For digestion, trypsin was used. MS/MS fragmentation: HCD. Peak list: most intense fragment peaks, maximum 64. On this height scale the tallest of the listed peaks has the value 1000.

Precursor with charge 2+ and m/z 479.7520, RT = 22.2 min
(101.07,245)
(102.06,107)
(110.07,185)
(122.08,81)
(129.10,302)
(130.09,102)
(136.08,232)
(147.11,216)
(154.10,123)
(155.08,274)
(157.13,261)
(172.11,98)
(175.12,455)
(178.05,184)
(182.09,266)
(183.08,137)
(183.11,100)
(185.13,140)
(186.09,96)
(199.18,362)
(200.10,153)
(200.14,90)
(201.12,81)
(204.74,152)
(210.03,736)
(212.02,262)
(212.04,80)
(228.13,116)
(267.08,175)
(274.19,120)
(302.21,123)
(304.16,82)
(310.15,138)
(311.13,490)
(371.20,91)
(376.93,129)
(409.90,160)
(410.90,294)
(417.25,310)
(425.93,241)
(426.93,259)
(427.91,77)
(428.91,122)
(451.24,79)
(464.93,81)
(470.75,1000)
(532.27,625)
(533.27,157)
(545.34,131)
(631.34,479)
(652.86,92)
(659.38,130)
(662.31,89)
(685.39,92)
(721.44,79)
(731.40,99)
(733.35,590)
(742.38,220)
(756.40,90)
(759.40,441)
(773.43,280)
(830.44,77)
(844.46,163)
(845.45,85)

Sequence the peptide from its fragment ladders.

In neutral form, the 2+ precursor at m/z 479.7520 has a mass of 957.489 Da.

y series, C-terminal end first, starting from the mass of water plus a proton (19.018):
y1 175.12: +156.10 = R
y2 304.16: +129.04 = E
y3 417.25: +113.09 = L/I
y4 532.27: +115.02 = D
y5 631.34: +99.07 = V
y6 759.40: +128.06 = Q
y7 830.44: +71.04 = A
What remains between the final y ion and the whole peptide (MH+)? 128.06 = Q

The matched peptide is QAQVDLER, calculated mass 957.488 Da. The ladders do not distinguish L from I.

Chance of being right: 0.99
Matched peaks:
m/z 101.07: a1
m/z 102.06: immonium E
m/z 172.11: a2
m/z 175.12: y1
m/z 182.09: b2-H2O
m/z 183.08: b2-NH3
m/z 200.10: b2
m/z 304.16: y2
m/z 310.15: b3-H2O
m/z 311.13: b3-NH3
m/z 371.20: y6-H2O++
m/z 417.25: y3
m/z 470.75: precursor-H2O++
m/z 532.27: y4
m/z 631.34: y5
m/z 742.38: y6-NH3
m/z 759.40: y6
m/z 830.44: y7